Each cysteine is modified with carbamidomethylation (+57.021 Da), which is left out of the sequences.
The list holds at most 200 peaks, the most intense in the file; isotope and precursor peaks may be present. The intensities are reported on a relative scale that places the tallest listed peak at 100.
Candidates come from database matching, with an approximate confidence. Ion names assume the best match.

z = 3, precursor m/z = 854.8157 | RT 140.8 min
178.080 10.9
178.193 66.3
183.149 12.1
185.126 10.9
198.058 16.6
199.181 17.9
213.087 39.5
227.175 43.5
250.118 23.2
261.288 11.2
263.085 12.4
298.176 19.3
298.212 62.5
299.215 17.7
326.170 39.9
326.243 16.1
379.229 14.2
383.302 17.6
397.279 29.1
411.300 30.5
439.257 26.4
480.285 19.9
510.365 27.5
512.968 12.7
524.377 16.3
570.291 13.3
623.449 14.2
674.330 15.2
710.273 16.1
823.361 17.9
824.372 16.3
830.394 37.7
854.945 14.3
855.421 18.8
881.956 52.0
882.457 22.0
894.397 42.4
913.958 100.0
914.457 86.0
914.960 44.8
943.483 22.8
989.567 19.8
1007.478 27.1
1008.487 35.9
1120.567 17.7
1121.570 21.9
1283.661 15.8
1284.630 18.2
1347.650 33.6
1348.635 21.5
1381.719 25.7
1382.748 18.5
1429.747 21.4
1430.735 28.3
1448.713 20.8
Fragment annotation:
- y12, 1347.65
- y12^2, 674.33
- y13 +T, 1448.71
- y17^2, 913.96
- b2 +LL, 227.18
- b3 +A, 298.21
- b4 +L, 411.30
- b5 +L, 524.38
- b6 +V, 623.45
- y17-CH4SO^2, 881.96
- a2, 199.18
- a4, 383.30
- LLV internal, 326.24
- ALLV internal, 397.28
- PPAIT internal, 480.29
- b3 isotope, 299.22
- y17-CH4SO^2 isotope, 882.46
- y17^2 isotope, 914.46
- y17^2 2nd isotope, 914.96
Best match: LLALLVIPPAITPGTDQLGM[+15.9949]FTHK
Chance of being right: 90%
Elemental formula: C119H196N28O32S | Monoisotopic mass: 2561.4291 Da | Precursor error: -1.5 ppm | Order taken from the database: P8-I11, P13-K24

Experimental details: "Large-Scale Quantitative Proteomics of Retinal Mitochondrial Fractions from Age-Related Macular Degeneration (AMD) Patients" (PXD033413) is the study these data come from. The material is from Homo sapiens. Sample details: material: retinal pigment epithelium, organelle-enriched fraction; clinical group: early AMD (Minnesota Grading System stage 2). Digestion: trypsin. The instrument in this experiment was Orbitrap Fusion Lumos.